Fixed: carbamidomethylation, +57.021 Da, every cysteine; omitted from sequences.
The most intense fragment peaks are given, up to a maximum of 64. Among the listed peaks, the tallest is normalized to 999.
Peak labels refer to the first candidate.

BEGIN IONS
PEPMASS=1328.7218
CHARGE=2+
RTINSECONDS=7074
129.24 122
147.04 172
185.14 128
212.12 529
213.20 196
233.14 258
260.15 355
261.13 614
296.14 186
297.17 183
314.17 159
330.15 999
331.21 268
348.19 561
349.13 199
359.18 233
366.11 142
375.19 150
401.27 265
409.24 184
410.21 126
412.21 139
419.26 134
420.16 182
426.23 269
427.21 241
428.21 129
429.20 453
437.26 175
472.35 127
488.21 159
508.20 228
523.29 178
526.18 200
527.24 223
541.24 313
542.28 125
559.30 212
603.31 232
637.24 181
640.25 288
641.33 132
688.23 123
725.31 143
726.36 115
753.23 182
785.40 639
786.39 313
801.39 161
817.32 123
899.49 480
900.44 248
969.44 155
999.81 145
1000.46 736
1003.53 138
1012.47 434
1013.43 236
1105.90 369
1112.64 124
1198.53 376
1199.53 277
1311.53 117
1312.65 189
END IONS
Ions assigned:
147.04 y_1
233.14 a_2
260.15 y_2
261.13 b_2
330.15 b_3-H2O
348.19 b_3
359.18 y_3
419.26 a_4
429.20 b_4-H2O
472.35 y_4
526.18 b_5-H2O
559.30 y_5
640.25 b_6-H2O
785.40 y_7
786.39 y_7 iso1
899.49 y_8
900.44 y_8 iso1
1000.46 y_19++
1012.47 y_9
1013.43 y_9 iso1
1105.90 y_21++
Sequence: LFSVPNPGAAEDFLSVINPESLVIK
Estimated confidence: confident, 99%
Formula: C123H194N28O37 | Theoretical neutral mass: 2655.4160 Da | Error: +4.9 ppm | Matched intensity: 50% | Bonds covered: 12 of 24

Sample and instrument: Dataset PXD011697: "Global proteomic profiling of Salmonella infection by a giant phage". This sample is of Salmonella phage SPN3US origin. The sample: material: cells; medium: M9CA medium with glucose. Digestion was done with trypsin. MS used: Orbitrap Fusion Lumos. Fragment masses are of low resolution, good to about 0.5 m/z.